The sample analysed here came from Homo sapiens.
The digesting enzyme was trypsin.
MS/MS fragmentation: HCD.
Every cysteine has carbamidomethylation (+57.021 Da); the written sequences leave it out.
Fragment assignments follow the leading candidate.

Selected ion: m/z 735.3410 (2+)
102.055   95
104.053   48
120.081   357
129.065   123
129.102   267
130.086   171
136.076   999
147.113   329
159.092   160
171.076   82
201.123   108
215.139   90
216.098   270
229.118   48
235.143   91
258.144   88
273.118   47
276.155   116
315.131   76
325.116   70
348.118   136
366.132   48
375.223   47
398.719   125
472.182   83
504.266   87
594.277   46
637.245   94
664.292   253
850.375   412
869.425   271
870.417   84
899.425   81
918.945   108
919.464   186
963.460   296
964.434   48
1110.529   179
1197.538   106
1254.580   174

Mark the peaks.
147.11 y1 +K
276.16 y2 +E
375.22 y3 +V
504.27 y4 +E
664.29 y5 +C
850.38 y6 +W
963.46 y7 +L
1110.53 y8 +F
1254.58 y10 +GS
216.10 b2 +TN
273.12 b3 +G
129.10 y1-H2O
130.09 y1-NH3
258.14 y2-H2O
201.12 int(EV-CO)
229.12 int(EV)
102.06 imm. E
120.08 imm. F
159.09 imm. W

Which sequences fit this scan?
TNGSFLWCEVEK
Probability correct: 99%
Lower-ranked matches: none